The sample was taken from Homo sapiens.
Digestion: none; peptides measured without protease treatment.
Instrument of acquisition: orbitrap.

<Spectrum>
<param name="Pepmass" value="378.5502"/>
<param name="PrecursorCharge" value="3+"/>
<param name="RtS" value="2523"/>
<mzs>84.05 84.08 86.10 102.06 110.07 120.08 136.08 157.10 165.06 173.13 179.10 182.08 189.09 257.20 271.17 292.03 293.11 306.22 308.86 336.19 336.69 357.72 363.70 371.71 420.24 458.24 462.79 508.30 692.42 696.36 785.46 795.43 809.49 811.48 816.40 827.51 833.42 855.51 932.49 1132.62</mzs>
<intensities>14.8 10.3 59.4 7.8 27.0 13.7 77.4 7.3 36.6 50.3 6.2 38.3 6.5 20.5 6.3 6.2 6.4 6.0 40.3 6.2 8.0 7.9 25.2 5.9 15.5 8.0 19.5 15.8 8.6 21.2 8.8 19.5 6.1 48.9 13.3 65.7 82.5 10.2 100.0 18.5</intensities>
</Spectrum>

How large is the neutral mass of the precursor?
Applying (m/z − 1.00728) × 3 yields 1132.629 Da.

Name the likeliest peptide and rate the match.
{"PSEKQRLIY": "confident, 99%"}

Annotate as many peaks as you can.
m/z 84.05: Imm-E-H2O
m/z 84.08: Imm-K-NH3
m/z 86.10: Imm-L/I
m/z 102.06: Imm-E
m/z 136.08: Imm-Y
m/z 157.10: a2
m/z 182.08: y1
m/z 363.70: b6 2+
m/z 420.24: b7 2+
m/z 692.42: y5

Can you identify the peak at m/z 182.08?
m/z 182.08 corresponds to y1, i.e. the last residue (Y), charge 1+.

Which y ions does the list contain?
y1 and y5.

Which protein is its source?
Large proline-rich protein BAG6 (BAG6, P46379), residues 53 to 61.